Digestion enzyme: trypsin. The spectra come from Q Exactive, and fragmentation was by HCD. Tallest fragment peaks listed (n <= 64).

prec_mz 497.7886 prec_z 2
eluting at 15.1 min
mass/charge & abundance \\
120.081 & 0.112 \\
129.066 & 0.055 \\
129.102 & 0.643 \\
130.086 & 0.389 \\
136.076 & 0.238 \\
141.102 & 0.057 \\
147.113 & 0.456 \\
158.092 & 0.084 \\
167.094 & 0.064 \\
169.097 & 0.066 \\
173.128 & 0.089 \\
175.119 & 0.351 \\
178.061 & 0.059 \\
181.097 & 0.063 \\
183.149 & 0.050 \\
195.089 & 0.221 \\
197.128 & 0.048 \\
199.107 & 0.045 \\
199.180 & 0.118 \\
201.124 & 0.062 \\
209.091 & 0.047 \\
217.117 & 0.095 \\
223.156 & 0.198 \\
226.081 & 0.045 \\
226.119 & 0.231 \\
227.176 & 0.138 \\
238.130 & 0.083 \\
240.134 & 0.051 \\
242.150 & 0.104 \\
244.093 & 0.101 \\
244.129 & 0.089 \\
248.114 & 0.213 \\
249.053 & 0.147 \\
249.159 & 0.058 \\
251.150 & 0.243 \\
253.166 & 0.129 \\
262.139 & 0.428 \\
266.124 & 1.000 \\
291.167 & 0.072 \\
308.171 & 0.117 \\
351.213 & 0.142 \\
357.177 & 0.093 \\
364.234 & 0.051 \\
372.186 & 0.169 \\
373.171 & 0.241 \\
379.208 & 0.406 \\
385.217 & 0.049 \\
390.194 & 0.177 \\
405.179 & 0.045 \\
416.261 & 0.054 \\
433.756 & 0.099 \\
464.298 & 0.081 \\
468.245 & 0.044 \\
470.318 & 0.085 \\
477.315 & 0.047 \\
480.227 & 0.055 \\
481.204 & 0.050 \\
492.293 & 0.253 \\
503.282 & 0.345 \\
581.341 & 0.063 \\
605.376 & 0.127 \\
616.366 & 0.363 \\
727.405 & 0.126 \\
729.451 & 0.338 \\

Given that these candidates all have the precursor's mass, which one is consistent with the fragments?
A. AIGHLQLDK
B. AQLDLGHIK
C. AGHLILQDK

C fits best.

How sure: almost certain
Ions assigned:
266.12  b3
129.10  y1-H2O
147.11  y1
262.14  y2
379.21  b4
130.09  y1-NH3
616.37  y5
503.28  y4
729.45  y6
492.29  b5
251.15  int(HL)
373.17  y3-NH3
195.09  int(GH)
248.11  b3-H2O
223.16  int(HL-CO)
390.19  y3
372.19  y3-H2O
351.21  a4
227.18  int(LI)
605.38  b6
199.18  int(LI-CO)
308.17  int(GHL)
242.15  int(LQ)
244.09  int(QD)
433.76  y7(2+)
357.18  int(LQD)
244.13  y2-H2O
238.13  a3
464.30  a5
167.09  int(GH-CO)
129.07  b2
364.23  int(HLI)
477.32  int(HLIL)